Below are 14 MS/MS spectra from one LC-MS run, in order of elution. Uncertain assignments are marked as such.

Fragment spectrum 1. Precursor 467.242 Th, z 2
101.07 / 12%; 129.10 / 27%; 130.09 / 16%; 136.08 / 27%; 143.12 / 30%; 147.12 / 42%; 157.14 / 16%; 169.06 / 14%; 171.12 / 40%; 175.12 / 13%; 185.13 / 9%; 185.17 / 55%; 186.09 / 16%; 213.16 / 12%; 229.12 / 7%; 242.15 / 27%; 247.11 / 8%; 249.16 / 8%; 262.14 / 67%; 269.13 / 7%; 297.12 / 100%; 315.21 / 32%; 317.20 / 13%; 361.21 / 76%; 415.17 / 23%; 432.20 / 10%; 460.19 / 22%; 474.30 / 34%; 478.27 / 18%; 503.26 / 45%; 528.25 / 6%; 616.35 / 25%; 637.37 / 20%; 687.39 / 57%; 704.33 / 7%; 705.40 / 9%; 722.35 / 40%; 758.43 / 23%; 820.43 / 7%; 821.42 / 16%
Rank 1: (pyro)-EGQYIVDK
Match probability: 75%
Alternatives: -
Assigned peaks: 101.07 [Q immonium], 129.10 [y1-H2O], 130.09 [y1-NH3], 136.08 [Y immonium], 147.12 [y1], 169.06 [b2], 185.17 [int(IV-CO)], 186.09 [int(GQ)], 213.16 [int(IV)], 262.14 [y2], 269.13 [a3], 297.12 [b3], 361.21 [y3], 432.20 [a4], 460.19 [b4], 474.30 [y4], 637.37 [y5]

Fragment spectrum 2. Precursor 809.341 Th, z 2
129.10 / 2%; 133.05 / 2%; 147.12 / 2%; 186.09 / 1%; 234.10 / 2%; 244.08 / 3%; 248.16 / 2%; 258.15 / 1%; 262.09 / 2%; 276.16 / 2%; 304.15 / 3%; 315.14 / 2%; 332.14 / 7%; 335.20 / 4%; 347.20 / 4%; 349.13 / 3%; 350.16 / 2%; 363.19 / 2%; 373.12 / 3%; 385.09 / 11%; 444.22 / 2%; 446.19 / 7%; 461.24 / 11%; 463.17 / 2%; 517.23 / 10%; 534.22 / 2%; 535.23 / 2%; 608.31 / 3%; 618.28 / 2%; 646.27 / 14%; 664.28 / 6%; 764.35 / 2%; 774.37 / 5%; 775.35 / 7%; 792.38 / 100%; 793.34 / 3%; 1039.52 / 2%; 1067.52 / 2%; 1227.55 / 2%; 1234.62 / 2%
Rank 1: C(cam)TEC(cam)GEQNYIST(fo)K
Match probability: 30%
Alternatives: C(cam)TEC(cam)GEQNYIS(fo)TK (10%)
The site of the modification is ambiguous.
Assigned peaks under the best match: 129.10 [y1-H2O], 133.05 [a1], 147.12 [y1], 234.10 [a2], 244.08 [b2-H2O], 258.15 [y2-H2O], 262.09 [b2], 276.16 [y2], 363.19 [y3], 373.12 [b3-H2O], 1067.52 [y9], 1227.55 [y10]

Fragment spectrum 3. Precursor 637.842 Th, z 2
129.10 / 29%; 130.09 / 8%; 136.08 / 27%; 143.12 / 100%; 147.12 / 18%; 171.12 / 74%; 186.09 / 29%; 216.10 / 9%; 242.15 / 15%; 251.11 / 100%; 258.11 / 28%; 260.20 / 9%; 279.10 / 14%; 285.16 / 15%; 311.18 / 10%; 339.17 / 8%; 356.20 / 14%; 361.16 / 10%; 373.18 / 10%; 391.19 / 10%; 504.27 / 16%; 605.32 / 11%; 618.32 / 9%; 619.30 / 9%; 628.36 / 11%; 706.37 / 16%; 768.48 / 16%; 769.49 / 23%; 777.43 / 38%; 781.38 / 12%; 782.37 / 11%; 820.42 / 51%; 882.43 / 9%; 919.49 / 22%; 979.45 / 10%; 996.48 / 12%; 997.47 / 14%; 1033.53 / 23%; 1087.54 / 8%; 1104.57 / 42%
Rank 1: AVANVNTTIS(fo)EK
Match probability: 90%
Alternatives: -
Assigned peaks: 129.10 [y1-H2O], 130.09 [y1-NH3], 143.12 [a2], 147.12 [y1], 171.12 [b2], 186.09 [int(AN)], 216.10 [int(NT)], 242.15 [b3], 285.16 [int(VAN)], 339.17 [b4-NH3], 356.20 [b4], 373.18 [y3-H2O], 391.19 [y3], 504.27 [y4], 605.32 [y5], 706.37 [y6], 820.42 [y7], 919.49 [y8], 1033.53 [y9], 1087.54 [y10-NH3], 1104.57 [y10]

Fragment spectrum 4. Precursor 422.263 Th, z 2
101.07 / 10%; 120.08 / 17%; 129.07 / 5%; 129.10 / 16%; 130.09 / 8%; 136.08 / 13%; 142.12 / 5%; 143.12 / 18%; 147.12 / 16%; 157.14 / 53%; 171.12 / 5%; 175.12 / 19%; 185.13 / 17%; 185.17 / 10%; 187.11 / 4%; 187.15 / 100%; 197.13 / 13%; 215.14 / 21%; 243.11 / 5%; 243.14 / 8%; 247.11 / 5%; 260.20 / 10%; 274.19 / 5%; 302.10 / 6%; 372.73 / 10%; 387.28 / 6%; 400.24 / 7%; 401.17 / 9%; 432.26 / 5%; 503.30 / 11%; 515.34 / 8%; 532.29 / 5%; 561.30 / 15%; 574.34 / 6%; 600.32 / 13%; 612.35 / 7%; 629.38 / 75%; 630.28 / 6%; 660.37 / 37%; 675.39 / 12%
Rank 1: TINQLVR
Match probability: 99%
Alternatives: -
Assigned peaks: 101.07 [Q immonium], 175.12 [y1], 187.15 [a2], 197.13 [b2-H2O], 215.14 [b2], 243.11 [int(NQ)], 274.19 [y2], 387.28 [y3], 515.34 [y4], 612.35 [y5-NH3], 629.38 [y5]

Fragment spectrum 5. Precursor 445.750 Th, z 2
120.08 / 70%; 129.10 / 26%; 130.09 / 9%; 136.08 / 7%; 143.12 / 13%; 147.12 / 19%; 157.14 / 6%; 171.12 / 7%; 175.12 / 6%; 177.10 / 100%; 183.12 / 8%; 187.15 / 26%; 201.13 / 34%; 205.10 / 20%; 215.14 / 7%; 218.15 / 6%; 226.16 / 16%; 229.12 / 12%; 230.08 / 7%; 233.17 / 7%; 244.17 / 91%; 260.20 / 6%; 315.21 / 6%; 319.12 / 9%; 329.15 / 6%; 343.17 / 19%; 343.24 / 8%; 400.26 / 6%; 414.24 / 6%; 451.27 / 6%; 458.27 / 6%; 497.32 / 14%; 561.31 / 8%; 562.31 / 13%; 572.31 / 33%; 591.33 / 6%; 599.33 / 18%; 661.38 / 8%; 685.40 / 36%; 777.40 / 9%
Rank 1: GFINDVPK at M+1
Match probability: 99%
Alternatives: -
Assigned peaks: 120.08 [F immonium], 129.10 [y1-H2O], 130.09 [y1-NH3], 147.12 [y1], 177.10 [a2], 205.10 [b2], 226.16 [y2-H2O], 230.08 [int(ND)], 244.17 [y2], 329.15 [int(NDV)], 343.17 [int(IND)], 343.24 [y3], 458.27 [y4], 572.31 [y5], 685.40 [y6]

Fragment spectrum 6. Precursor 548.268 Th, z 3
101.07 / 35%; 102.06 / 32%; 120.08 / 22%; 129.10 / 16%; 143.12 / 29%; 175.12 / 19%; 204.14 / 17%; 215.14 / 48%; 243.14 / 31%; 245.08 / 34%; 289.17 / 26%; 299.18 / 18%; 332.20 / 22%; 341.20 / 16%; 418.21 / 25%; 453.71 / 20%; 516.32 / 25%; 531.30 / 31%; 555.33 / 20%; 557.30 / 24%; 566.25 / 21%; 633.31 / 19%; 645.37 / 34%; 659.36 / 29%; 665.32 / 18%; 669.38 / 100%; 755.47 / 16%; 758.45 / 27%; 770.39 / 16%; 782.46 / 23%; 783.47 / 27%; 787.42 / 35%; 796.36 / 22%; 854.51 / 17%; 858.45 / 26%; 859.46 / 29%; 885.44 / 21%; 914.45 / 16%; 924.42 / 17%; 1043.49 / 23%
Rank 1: IEDELED(-h2o)LAEYHGK
Match probability: 35%
Alternatives: -
Assigned peaks: 102.06 [E immonium], 129.10 [y1-H2O], 204.14 [y2], 215.14 [a2], 243.14 [b2], 341.20 [y3], 633.31 [y5], 914.45 [y8], 1043.49 [y9]

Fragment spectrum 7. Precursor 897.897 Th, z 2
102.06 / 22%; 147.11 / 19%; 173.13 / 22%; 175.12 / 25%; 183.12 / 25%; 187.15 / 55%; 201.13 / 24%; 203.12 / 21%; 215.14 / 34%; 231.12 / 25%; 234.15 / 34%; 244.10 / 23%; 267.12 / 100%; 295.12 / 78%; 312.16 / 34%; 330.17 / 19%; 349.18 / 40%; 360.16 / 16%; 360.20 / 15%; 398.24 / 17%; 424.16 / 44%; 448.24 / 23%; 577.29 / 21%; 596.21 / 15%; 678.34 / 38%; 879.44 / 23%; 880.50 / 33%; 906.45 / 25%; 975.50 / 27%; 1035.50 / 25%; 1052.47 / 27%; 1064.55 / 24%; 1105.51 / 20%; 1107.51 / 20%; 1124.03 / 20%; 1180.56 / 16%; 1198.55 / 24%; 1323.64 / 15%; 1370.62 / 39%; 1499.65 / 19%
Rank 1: M(ox)FEGDYEDITEVDSK at M+1
Match probability: 90%
Alternatives: -
Assigned peaks: 102.06 [E immonium], 147.11 [y1], 187.15 [int(IT-CO)], 215.14 [int(IT)], 234.15 [y2], 267.12 [a2], 295.12 [b2], 312.16 [int(DIT-H2O)], 330.17 [int(DIT)], 349.18 [y3], 360.16 [b3-CH4SO], 424.16 [b3], 448.24 [y4], 577.29 [y5], 596.21 [b5], 678.34 [y6], 906.45 [y8], 1035.50 [y9], 1180.56 [y10-H2O], 1198.55 [y10], 1370.62 [y12], 1499.65 [y13]

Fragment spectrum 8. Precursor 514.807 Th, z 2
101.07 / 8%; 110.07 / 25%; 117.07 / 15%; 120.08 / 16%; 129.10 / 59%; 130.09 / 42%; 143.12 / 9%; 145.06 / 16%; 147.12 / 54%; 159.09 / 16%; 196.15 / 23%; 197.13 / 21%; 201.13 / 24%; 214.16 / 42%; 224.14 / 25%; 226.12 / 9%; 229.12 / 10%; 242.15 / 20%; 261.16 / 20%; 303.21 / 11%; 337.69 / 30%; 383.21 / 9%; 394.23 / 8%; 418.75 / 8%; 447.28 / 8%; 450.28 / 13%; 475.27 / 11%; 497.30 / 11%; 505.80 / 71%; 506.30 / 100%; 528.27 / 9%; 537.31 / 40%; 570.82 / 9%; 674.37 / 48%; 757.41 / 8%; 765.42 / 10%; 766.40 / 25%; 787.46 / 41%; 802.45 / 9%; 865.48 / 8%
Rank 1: QLIHSFGVK
Match probability: 99%
Alternatives: -
Assigned peaks: 101.07 [a1], 110.07 [H immonium], 120.08 [F immonium], 129.10 [y1-H2O], 130.09 [y1-NH3], 147.12 [y1], 214.16 [a2], 224.14 [b2-H2O], 242.15 [b2], 303.21 [y3], 337.69 [y6^2], 383.21 [b7-H2O^2], 394.23 [y7^2], 450.28 [y4], 475.27 [b4-NH3], 505.80 [precursor-H2O^2], 506.30 [precursor-NH3^2], 537.31 [y5], 674.37 [y6], 765.42 [b7-H2O], 766.40 [b7-NH3], 787.46 [y7], 865.48 [b8-NH3]

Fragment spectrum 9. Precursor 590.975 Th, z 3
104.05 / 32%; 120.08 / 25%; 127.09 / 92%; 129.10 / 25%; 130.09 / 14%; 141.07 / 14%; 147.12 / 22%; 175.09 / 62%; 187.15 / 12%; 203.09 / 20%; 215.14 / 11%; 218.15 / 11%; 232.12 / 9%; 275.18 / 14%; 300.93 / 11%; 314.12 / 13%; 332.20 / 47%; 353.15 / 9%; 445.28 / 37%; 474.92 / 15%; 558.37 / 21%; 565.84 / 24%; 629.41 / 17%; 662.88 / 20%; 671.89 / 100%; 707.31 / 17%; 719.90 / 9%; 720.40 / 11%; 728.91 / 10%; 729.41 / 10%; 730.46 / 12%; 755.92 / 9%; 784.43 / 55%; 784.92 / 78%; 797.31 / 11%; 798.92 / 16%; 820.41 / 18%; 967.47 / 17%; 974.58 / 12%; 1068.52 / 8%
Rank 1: AMEN(-nh3)PDRPFTAIIGGAK
Match probability: 70%
Alternatives: -
Assigned peaks: 104.05 [M immonium], 120.08 [F immonium], 129.10 [y1-H2O], 130.09 [y1-NH3], 147.12 [y1], 175.09 [a2], 203.09 [b2], 218.15 [y2], 275.18 [y3], 314.12 [b3-H2O], 332.20 [y4], 445.28 [y5], 558.37 [y6], 565.84 [y11^2], 629.41 [y7], 662.88 [y13-H2O^2], 671.89 [y13^2], 720.40 [y14^2], 730.46 [y8], 784.92 [y15^2], 974.58 [y10]

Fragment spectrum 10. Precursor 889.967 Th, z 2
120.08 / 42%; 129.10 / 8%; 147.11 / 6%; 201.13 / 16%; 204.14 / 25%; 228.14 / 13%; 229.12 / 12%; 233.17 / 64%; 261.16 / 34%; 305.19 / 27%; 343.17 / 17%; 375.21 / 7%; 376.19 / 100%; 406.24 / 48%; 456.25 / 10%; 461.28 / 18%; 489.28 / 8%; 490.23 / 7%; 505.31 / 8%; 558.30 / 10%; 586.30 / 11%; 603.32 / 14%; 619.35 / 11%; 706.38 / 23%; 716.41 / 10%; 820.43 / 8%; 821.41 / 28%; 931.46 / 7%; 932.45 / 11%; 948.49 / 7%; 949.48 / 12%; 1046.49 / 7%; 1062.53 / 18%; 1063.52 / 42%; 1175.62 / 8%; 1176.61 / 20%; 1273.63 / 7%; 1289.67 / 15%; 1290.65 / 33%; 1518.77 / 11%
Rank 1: FIDINLNQN(deam)SNVTTGK
Match probability: 90%
Alternatives: FIDINLN(deam)QNSNVTTGK (5%)
The site of the modification is ambiguous.
Assigned peaks under the best match: 120.08 [F immonium], 129.10 [y1-H2O], 147.11 [y1], 201.13 [int(VT)], 204.14 [y2], 228.14 [int(IN)], 229.12 [int(ID)], 233.17 [a2], 261.16 [b2], 305.19 [y3], 343.17 [int(DIN)], 376.19 [b3], 406.24 [y4], 456.25 [int(IDIN)], 461.28 [a4], 489.28 [b4], 505.31 [y5], 586.30 [b5-NH3], 603.32 [b5], 619.35 [y6], 706.38 [y7], 716.41 [b6], 821.41 [y8], 931.46 [y9-H2O], 932.45 [y9-NH3], 949.48 [y9], 1046.49 [y10-NH3], 1063.52 [y10], 1176.61 [y11], 1273.63 [y12-NH3], 1290.65 [y12], 1518.77 [y14]

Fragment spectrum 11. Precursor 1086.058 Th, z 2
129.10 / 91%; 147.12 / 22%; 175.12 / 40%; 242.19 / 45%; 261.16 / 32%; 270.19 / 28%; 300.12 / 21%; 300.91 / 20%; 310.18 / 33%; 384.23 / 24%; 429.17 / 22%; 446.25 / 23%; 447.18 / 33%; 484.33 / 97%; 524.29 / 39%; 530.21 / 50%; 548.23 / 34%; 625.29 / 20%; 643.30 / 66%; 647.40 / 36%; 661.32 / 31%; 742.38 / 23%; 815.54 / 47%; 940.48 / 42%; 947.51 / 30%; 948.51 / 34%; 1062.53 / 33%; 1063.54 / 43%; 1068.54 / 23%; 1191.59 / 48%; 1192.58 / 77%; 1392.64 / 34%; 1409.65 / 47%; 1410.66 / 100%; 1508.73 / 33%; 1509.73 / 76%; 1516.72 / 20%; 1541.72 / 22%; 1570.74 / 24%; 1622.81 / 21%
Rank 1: (cam)-VLNSAIANAEHNYDLDINK
Match probability: 35%
Alternatives: -
Assigned peaks: 129.10 [a1], 147.12 [y1], 242.19 [a2], 261.16 [y2], 270.19 [b2], 384.23 [b3], 524.29 [b5-H2O], 1516.72 [y13]

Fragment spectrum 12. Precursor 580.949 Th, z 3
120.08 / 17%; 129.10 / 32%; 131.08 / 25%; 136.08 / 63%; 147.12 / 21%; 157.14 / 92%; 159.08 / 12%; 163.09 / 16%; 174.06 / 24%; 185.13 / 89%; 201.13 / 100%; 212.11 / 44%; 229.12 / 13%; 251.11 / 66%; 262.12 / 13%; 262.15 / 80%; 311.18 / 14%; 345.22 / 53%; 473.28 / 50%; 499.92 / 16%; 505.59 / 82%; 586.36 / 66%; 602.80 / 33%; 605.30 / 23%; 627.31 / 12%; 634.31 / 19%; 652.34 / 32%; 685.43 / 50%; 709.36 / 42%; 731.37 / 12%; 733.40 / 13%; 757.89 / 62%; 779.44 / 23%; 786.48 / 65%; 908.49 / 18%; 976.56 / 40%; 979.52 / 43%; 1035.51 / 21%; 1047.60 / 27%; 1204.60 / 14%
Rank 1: DYYSDQLEHLDLTK at M+1
Match probability: 40%
Alternatives: -
Assigned peaks: 136.08 [Y immonium], 147.12 [y1], 251.11 [a2], 731.37 [y12^2]

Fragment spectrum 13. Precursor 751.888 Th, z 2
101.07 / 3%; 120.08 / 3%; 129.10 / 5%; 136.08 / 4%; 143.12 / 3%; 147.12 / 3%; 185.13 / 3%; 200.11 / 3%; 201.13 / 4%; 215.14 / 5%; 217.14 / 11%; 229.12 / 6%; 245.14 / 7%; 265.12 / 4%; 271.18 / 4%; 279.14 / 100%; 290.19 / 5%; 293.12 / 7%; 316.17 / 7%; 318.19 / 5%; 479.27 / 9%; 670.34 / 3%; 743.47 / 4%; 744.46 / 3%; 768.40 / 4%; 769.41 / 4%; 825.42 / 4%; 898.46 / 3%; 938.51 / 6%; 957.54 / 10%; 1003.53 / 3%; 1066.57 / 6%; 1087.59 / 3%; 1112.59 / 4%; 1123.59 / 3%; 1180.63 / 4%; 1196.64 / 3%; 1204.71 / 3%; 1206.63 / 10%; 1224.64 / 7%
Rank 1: MLALAMHGLQGTPY
Match probability: 99%
Alternatives: -
Assigned peaks: 101.07 [Q immonium], 136.08 [Y immonium], 185.13 [int(LA)], 217.14 [a2], 245.14 [b2], 279.14 [y2], 316.17 [b3], 768.40 [b7], 825.42 [b8], 938.51 [b9], 1066.57 [b10], 1123.59 [b11], 1196.64 [a12], 1206.63 [b12-H2O], 1224.64 [b12]

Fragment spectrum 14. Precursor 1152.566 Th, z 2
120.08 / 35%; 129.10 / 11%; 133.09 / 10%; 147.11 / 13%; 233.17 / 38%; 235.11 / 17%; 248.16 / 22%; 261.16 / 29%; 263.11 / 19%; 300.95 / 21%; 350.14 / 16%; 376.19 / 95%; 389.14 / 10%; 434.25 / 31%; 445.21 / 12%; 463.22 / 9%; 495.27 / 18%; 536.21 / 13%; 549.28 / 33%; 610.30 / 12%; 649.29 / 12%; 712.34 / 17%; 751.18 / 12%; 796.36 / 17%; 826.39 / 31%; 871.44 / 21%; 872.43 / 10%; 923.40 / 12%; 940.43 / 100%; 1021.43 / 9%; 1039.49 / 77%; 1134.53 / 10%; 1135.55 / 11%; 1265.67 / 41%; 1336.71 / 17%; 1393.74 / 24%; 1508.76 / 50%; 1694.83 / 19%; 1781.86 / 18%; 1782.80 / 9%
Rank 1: LFDFSGEN(deam)GAILVNNYDWTK
Match probability: 99%
Alternatives: -
Assigned peaks: 120.08 [F immonium], 129.10 [y1-H2O], 147.11 [y1], 233.17 [a2], 235.11 [int(FS)], 248.16 [y2], 261.16 [b2], 263.11 [int(FD)], 350.14 [int(DFS)], 376.19 [b3], 434.25 [y3], 549.28 [y4], 610.30 [b5], 712.34 [y5], 796.36 [b7], 826.39 [y6], 923.40 [y7-NH3], 940.43 [y7], 1021.43 [b10-H2O], 1039.49 [y8], 1134.53 [b11-H2O], 1135.55 [y9-NH3], 1265.67 [y10], 1336.71 [y11], 1393.74 [y12], 1508.76 [y13], 1694.83 [y15], 1781.86 [y16]

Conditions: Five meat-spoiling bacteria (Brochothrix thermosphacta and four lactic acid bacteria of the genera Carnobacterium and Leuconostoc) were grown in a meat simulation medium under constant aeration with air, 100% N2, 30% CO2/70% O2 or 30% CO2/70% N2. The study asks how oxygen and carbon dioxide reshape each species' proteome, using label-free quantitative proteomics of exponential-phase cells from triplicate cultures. The sample was digested using trypsin. Peptides were fragmented with HCD and the spectra were recorded on Q Exactive HF-X.